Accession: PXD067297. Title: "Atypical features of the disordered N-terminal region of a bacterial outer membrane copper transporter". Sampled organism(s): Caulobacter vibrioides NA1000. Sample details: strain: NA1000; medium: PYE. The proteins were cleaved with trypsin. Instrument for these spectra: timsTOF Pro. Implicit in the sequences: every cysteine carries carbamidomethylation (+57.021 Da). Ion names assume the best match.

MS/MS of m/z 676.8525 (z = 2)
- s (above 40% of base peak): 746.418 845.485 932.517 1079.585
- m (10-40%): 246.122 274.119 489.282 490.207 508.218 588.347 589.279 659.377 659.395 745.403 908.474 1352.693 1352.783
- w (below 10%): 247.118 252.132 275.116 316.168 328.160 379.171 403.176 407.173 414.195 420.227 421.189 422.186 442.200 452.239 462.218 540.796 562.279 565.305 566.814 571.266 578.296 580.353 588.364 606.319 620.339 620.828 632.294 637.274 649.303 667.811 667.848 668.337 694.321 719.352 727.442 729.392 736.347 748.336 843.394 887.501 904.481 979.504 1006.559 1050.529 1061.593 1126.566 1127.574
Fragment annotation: 246.122 = a2, 274.119 = b2, 403.176 = b3-H2O, 421.189 = b3, 489.282 = y4, 490.207 = b4-H2O, 508.218 = b4, 588.347 = y5, 589.279 = b5-H2O, 667.848 = p-H2O 2+, 668.337 = p-NH3 2+, 694.321 = b6, 729.392 = y7-NH3, 746.418 = y7, 845.485 = y8, 932.517 = y9, 1050.529 = b10, 1079.585 = y10, 1352.693 = p
Best candidate: SWFSVSAVSVQR, 99%
PTMs: none; Theoretical neutral mass: 1351.6884 Da; Precursor mass error: +1.5 ppm; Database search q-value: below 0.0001; Protein's organism: Caulobacter vibrioides; Precursor neutral mass: 1351.690 Da; Residues whose order the peaks leave open: S1-W2, S9-V10, Q11-R12